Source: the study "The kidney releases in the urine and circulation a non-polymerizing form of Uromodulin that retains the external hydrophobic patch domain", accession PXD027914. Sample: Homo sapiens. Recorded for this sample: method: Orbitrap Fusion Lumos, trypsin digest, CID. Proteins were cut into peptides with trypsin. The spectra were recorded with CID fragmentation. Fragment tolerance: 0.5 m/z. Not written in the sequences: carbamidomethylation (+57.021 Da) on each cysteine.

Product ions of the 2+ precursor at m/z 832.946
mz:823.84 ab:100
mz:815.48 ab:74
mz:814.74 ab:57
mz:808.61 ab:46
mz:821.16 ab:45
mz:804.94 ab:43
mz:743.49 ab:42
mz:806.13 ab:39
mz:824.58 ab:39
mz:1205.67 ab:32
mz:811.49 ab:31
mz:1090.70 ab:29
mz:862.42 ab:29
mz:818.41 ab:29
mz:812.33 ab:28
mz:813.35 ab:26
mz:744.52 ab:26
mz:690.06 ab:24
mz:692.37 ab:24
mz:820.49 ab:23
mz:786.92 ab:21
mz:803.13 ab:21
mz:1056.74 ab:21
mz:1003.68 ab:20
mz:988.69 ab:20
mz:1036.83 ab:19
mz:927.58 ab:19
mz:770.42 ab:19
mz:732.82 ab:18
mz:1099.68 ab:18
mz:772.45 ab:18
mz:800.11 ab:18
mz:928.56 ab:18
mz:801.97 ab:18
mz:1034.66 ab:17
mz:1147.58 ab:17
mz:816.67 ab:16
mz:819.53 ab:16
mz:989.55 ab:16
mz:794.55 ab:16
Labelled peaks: 823.84 is prec-H2O++; 815.48 is y8; 1205.67 is y12; 1090.70 is y11; 1003.68 is y10; 816.67 is y8 13C
Match: QFAIDSTSGQVTLIGK
Reliability: 90%
Bonds covered: 4 of 15
From protein: Protocadherin Fat 4 (FAT4, Q6V0I7)
Neutral mass: 1663.877 Da
Stretches of unproven order: Q1-I4, T7-S8, G9-K16